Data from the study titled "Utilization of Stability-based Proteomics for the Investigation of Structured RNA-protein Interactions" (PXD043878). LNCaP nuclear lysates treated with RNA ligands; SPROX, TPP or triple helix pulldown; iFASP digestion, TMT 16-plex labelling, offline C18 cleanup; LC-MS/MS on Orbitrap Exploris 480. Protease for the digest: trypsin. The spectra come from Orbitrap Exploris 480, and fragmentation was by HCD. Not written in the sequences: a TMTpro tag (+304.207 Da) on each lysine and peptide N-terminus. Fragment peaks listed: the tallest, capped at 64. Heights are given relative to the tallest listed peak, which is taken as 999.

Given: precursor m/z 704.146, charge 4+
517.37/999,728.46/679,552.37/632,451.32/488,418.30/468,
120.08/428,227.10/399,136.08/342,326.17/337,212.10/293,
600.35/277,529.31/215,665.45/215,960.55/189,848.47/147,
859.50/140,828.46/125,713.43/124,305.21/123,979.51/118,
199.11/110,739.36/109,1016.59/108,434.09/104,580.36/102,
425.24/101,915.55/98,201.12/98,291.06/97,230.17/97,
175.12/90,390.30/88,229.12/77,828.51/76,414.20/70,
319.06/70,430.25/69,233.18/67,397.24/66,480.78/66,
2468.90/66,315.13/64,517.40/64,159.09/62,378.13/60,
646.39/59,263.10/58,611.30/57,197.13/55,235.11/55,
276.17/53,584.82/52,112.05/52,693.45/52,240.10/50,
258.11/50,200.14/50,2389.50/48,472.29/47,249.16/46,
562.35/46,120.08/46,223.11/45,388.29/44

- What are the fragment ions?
  y1 at 451.32, y2 at 552.37, y3 at 665.45, y4 at 828.51, y5 at 915.55, y6 at 1016.59, b1 at 418.30, b2 at 517.37, b4 at 728.46, b5 at 859.50, b6 at 960.55, a1 at 390.30, internal VP at 197.13, internal TP at 199.11, internal VT at 201.12, internal PN at 212.10, internal PE at 227.10, internal EV at 229.12, internal EQ-H2O at 240.10, internal EQ at 258.11, internal GEQ at 315.13, internal PEV at 326.17, internal VGEQ at 414.20, internal PEVV at 425.24, internal PEVVGE at 611.30, imm Y at 136.08, intact tag at 305.21

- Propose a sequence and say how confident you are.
  LVPNMTPEVVGEQVTSYLTK, 99%

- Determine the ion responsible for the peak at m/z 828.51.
  Assignment for m/z 828.51: y4, i.e. the last 4 residues (YLTK), charge 1+.

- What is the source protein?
  Cytosolic non-specific dipeptidase (CNDP2, Q96KP4), residues 344 to 363.

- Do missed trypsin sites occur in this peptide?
  None.

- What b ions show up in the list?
  b1, b2, b4, b5 and b6.